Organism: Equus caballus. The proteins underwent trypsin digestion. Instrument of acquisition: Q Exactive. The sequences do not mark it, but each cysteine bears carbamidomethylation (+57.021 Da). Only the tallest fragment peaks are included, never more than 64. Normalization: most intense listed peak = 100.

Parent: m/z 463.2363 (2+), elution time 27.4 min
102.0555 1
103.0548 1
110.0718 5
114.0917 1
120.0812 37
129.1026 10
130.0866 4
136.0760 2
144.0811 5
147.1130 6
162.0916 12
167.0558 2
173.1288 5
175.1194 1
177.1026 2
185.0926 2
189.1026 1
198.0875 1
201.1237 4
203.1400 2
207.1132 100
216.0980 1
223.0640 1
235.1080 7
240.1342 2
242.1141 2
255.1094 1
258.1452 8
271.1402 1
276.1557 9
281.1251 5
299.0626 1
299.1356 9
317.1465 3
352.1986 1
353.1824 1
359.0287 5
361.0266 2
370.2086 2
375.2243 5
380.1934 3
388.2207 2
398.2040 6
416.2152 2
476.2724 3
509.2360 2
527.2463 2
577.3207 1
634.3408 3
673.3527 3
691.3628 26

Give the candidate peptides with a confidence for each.
SFGGTTVEK, probability 99%

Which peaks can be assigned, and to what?
y1 at 147.1130 | y2 at 276.1557 | y3 at 375.2243 | y4 at 476.2724 | y5 at 577.3207 | y6 at 634.3408 | y7 at 691.3628 | b2 at 235.1080 | y1-H2O at 129.1026 | y1-NH3 at 130.0866 | y2-H2O at 258.1452 | y7-H2O at 673.3527 | a2 at 207.1132 | internal TV-CO at 173.1288 | internal GGT-H2O at 198.0875 | internal TV at 201.1237 | internal GGT at 216.0980 | internal GGTT at 317.1465 | immonium E at 102.0555 | immonium F at 120.0812

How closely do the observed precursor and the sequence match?
m/z calculated: 463.2349. Resulting error: +3.0 ppm.

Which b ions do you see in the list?
b2.